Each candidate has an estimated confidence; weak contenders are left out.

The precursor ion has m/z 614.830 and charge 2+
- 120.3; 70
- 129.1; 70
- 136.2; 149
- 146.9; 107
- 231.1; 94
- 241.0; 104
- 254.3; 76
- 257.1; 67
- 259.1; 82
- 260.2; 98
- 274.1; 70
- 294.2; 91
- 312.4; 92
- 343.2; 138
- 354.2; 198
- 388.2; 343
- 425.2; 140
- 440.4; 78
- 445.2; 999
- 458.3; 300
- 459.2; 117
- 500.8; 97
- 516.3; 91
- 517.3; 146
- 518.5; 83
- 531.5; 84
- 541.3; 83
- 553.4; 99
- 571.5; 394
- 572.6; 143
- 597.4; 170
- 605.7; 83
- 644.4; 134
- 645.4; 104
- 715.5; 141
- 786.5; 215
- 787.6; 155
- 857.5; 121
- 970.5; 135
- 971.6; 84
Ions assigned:
- a2, 231.1
- b2-H2O, 241.0
- y2-NH3, 257.1
- b2, 259.1
- y2, 274.1
- b3-H2O, 354.2
- b4-H2O, 425.2
- precursor-H2O 2+, 605.7
- y5, 644.4
- y6, 715.5
- y7, 786.5
- y8, 857.5
- y9, 970.5
- y9 iso1, 971.6
Candidates, best first:
  EELAAALQEVR (prob. 99%)
Modifications: none
Elemental formula: C52H89N15O19
Bonds covered: 6 of 10
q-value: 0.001
Protein: Catenin alpha-3 (Ctnna3, Q65CL1)
Residues: 85-95
Residues whose order the peaks leave open: L7-E9, V10-R11

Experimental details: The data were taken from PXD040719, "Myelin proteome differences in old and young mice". Sample: Mus musculus. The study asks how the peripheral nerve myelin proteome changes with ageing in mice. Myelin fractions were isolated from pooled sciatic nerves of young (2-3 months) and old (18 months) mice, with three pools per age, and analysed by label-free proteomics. The sample: strain: C57BL/6J; material: sciatic nerve myelin fraction (pooled nerves); extract: myelin isolated by sucrose gradient ultracentrifugation. The digest was prepared with trypsin. Spectra were acquired by HCD fragmentation; the instrument was Orbitrap Fusion Lumos. Fragments were measured at unit resolution, so match them within 0.5 m/z.